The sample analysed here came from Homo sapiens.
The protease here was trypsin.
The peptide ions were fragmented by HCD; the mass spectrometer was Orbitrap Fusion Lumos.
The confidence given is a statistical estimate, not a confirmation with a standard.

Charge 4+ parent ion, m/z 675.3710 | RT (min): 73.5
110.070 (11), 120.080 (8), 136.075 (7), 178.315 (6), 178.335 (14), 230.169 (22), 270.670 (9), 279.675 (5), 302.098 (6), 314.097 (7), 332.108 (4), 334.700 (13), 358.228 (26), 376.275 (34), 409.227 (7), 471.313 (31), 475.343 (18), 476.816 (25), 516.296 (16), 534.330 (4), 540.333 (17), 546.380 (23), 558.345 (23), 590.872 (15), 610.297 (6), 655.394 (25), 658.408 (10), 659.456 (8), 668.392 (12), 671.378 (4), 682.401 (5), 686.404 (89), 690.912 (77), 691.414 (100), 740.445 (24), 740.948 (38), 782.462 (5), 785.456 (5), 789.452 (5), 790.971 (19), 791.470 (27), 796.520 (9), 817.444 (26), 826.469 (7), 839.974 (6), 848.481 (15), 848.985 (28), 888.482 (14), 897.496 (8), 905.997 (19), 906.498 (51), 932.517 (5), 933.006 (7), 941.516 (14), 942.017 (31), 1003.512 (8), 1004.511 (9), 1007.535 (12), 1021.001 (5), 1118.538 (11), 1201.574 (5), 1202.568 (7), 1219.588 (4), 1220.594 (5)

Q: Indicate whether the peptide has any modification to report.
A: The answer is yes: a TMT 6/10/11-plex tag on the N-terminus and a TMT 6/10/11-plex tag on K20.

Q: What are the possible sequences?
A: (+229.16)-QISQMADDTVAELDRHLAVK(+229.16)
Confidence: 0.99
Close rivals: none

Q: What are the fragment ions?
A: immonium H (110.070), whole tag (230.169), internal ADD (302.098), internal DDT-H2O (314.097), internal DDT (332.108), b1 (358.228), y1 (376.275), b2 (471.313), y2 (475.343), y6++ (476.816), y7++ (534.330), b3-H2O (540.333), y3 (546.380), b3 (558.345), y8++ (590.872), y9++ (655.394), a4 (658.408), b4-H2O (668.392), y10-NH3++ (682.401), b4 (686.404), y10++ (690.912), y10++ isotope (691.414), y11++ (740.445), y11++ isotope (740.948), y12-NH3++ (782.462), a5 (789.452), y12++ (790.971), y12++ isotope (791.470), y5 (796.520), b5 (817.444), y13-NH3++ (839.974), y13++ (848.481), y13++ isotope (848.985), b6 (888.482), y14++ (905.997), y15-H2O++ (932.517), y15-NH3++ (933.006), y15++ (941.516), b7 (1003.512), b7 isotope (1004.511), b8 (1118.538), b9-H2O (1201.574), b9-H2O isotope (1202.568), b9 (1219.588), b9 isotope (1220.594)

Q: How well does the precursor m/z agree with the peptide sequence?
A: Computed m/z 675.3704, giving +0.9 ppm error.

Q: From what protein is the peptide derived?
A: Ribosome-recycling factor, mitochondrial (MRRF, Q96E11), residues 237 to 256.